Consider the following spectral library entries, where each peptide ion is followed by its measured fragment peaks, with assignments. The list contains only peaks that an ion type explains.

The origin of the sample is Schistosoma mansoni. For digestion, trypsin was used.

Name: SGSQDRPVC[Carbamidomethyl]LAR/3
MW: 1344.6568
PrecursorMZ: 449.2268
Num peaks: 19
101.072 296 imm(Q)
112.087 240 imm(R-NH3)
133.043 159 imm(C(cam))
145.061 758 b2
158.093 297 y1-NH3
175.119 999 y1
229.130 109 y2-NH3
246.157 139 y2
359.241 259 y3
436.251 541 y7²⁺
484.755 88 y8-H2O²⁺
493.765 151 y8²⁺
519.270 473 y4
549.282 333 y9-NH3²⁺
557.794 336 y9²⁺
601.309 110 y10²⁺
629.819 267 y11²⁺
715.393 908 y6
969.490 186 y8-NH3
Probability: 0.99

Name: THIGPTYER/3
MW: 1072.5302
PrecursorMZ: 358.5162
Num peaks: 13
84.045 189 imm(E-H2O)
86.097 999 imm(L/I)
102.055 99 imm(E)
110.072 142 imm(H)
112.087 95 imm(R-NH3)
136.076 137 imm(Y)
175.119 221 y1
239.114 83 b2
304.161 73 y2
352.198 38 b3
409.220 75 b4
467.226 64 y3
568.273 40 y4
Probability: 0.99

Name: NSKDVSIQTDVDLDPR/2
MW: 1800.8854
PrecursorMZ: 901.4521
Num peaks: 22
175.119 103 y1
202.082 31 b2
216.134 21 int. SK
254.162 25 y2-H2O
255.146 26 y2-NH3
272.172 999 y2
313.151 20 b3-NH3
427.194 20 b4-H2O
428.178 25 b4-NH3
445.204 84 b4
500.286 20 y4
516.280 11 a5
544.273 36 b5
714.379 38 y6
744.388 11 b7
930.450 29 y8
1058.509 57 y9
1171.593 33 y10
1258.625 119 y11
1357.696 31 y12
1472.718 51 y13
1530.722 67 b14
Probability: 0.99

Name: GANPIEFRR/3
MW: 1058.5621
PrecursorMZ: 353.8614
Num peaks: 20
84.045 258 imm(E-H2O)
86.097 999 imm(L/I)
87.056 516 imm(N)
101.071 789 a2
102.055 52 imm(E)
112.088 101 imm(R-NH3)
120.081 347 imm(F)
129.066 338 b2
175.119 516 y1
183.150 238 int. PI-CO
211.144 36 int. PI
340.186 36 int. PIE
461.263 90 y3-NH3
478.290 63 y3
590.303 232 y4-NH3
607.331 134 y4
643.358 31 int. PIEFR
703.386 75 y5-NH3
720.415 41 y5
817.467 296 y6
Probability: 0.99

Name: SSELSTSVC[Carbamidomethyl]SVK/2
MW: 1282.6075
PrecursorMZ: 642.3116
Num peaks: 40
102.055 363 imm(E)
129.102 27 y1-H2O
130.086 28 y1-NH3
133.043 23 imm(C(cam))
147.076 97 a2
147.113 66 y1
157.061 279 b2-H2O
171.077 29 int. ST-H2O
175.071 157 b2
189.087 37 int. ST
199.072 96 int. SE-H2O
201.123 24 int. LS
215.139 87 int. EL-CO
217.082 60 int. SE
225.124 28 int. EL-H2O
243.134 49 int. EL
246.182 29 y2
248.070 18 int. C[Carbamidomethyl]S
260.106 12 int. VC[Carbamidomethyl]
286.103 471 b3-H2O
304.114 223 b3
312.155 45 int. SEL-H2O
329.128 51 int. SVC[Carbamidomethyl]-H2O
330.167 33 int. SEL
333.214 96 y3
347.138 38 int. SVC[Carbamidomethyl]
389.204 22 a4
399.187 36 b4-H2O
417.198 34 b4
493.244 253 y4
592.312 132 y5
679.344 268 y6
762.381 14 y7-H2O
780.392 378 y7
849.416 62 y8-H2O
867.425 999 y8
962.496 26 y9-H2O
980.509 366 y9
1091.534 17 y10-H2O
1109.550 82 y10
Probability: 0.99